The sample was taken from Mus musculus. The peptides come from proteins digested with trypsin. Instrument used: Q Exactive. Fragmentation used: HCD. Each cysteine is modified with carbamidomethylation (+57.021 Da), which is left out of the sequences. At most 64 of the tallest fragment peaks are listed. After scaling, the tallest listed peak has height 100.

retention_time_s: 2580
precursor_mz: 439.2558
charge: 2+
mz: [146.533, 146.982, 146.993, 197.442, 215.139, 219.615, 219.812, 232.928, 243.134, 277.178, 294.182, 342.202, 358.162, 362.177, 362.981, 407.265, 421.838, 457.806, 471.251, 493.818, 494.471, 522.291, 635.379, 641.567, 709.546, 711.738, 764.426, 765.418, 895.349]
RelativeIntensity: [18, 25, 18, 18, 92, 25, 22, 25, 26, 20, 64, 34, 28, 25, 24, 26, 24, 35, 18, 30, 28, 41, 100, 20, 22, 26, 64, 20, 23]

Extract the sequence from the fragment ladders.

Precursor m/z 439.2558 at 2+ works out to 876.497 Da neutral mass.

Beginning at water plus a proton (19.018), read the y ions from the C-terminus:
y2 294.182: +275.164 = maybe F + K; order not shown
y3 407.265: +113.083 = L/I
y4 522.291: +115.026 = D
y5 635.379: +113.088 = L/I
y6 764.426: +129.047 = E
Remainder from the last y ion to MH+: 113.08 = L/I

b series, read from the N-terminus, starting from a proton (1.007):
b2 243.134: +242.127 = maybe E + L/I, or K + N; order not shown
b4 471.251: +228.117 = maybe D + L/I, or E + V; order not shown
From the final b ion to the full peptide (MH+, water subtracted): 388.24 = a stretch that the mass alone does not identify

Combined: LELDL[gap 275.164]. These steps give only the mass of each gap. Leu and Ile weigh the same, so both are written L.

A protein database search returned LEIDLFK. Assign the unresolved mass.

FK accounts for the 275.164 gap (calc. 275.163).
Calculated mass 876.496 Da; observed 876.497 Da.

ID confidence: near certain, 99%
Assignments: 294.18 is y2; 407.27 is y3; 522.29 is y4; 635.38 is y5; 764.43 is y6; 243.13 is b2; 471.25 is b4; 215.14 is a2; 342.20 is internal IDL; 358.16 is internal EID